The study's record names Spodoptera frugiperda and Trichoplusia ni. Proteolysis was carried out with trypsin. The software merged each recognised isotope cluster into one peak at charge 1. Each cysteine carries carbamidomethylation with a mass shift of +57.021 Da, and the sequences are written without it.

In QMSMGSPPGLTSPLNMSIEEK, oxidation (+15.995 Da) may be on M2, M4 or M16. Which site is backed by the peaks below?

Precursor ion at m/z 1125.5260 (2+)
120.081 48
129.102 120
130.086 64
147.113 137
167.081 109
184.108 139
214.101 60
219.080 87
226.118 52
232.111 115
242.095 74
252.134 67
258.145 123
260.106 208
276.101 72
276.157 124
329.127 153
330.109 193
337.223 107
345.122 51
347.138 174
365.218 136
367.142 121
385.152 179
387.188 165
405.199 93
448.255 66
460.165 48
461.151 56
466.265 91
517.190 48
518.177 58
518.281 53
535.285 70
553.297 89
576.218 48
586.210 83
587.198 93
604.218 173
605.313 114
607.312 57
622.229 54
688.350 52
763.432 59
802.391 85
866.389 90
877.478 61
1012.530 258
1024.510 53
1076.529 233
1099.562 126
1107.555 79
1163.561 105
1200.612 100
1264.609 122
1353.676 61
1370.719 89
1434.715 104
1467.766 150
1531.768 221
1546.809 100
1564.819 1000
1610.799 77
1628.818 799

It is M16, and not M4, that fits y9 at 1076.529, y14 at 1531.768 and y15 at 1628.818. Modification at M16 explains y9 at 1076.529, y14 at 1531.768 and y15 at 1628.818; modification at M2 does not. The modification sits at M16, so the peptide is QMSMGSPPGLTSPLNM[Oxidation]SIEEK.

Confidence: very high
Interpreted peaks:
ion	m/z
y15-CH4SO	1564.819
y15	1628.818
y9-CH4SO	1012.530
y9	1076.529
y14	1531.768
b2	260.106
b3-NH3	330.109
b3	347.138
b6-H2O	604.218
y3-H2O	387.188
b3-H2O	329.127
y14-CH4SO	1467.766
y1	147.113
internal PPGL	365.218
y10-CH4SO	1099.562
y2	276.157
y2-H2O	258.145
y11	1264.609
y1-H2O	129.102
a2	232.111
y5	605.313
y10	1163.561
y13	1434.715
y11-CH4SO	1200.612
y3	405.199
internal PPGLT	466.265
y7	866.389
internal PPGLTS	553.297
y13-CH4SO	1370.719
internal MS	219.080
y7-CH4SO	802.391
y15-H2O	1610.799
b2-H2O	242.095
internal SMG	276.101
internal PPG	252.134
y1-NH3	130.086
b5-NH3	518.177
b4-NH3	461.151
b6	622.229
y4	518.281
y6-CH4SO	688.350
b5-H2O	517.190
b4-H2O	460.165